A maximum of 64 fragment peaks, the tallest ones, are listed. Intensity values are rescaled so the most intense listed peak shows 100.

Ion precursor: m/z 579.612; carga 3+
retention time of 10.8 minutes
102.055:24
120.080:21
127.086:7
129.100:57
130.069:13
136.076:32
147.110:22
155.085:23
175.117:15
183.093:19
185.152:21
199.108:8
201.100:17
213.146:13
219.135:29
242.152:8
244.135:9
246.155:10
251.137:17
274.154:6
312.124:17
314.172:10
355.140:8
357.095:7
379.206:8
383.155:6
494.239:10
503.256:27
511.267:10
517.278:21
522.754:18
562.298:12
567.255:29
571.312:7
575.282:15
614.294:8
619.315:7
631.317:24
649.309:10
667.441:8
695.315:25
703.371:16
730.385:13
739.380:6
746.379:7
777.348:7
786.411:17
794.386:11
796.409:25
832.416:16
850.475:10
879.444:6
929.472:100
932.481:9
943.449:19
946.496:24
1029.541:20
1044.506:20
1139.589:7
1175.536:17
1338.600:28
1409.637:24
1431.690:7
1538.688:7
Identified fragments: y1 +R (175.117); y5 (567.255); y6 +Q (695.315); y7 +V (794.386); b2 +LQ (242.152); b3 +H (379.206); b6 +VNF (739.380); b7 +G (796.409); b8 +M[Oxidation] (943.449); b11^2+ +VQG (614.294); y5-CH4SO (503.256); y6-CH4SO (631.317); y7-CH4SO (730.385); y7-NH3 (777.348); b5-NH3 (575.282); b8-CH4SO (879.444); imm(F) (120.080)
Best hit: LQHVNFGM[Oxidation]VQGM[Oxidation]STR
Reliability: 0.99
Close rivals: -
Modifications: oxidation on M8 and oxidation on M12 | Calculated monoisotopic mass: 1735.8134 Da | Cleavages seen: 9 of 14
Probable second peptide in the scan: EAEAYMDPEKAEEAR [z=3] - y2 (246.155); y6 (703.371); y7 (832.416); y8 (929.472); y10 (1175.536); y11 (1338.600); y12 (1409.637); y13 (1538.688)

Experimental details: The peptides come from proteins digested with trypsin.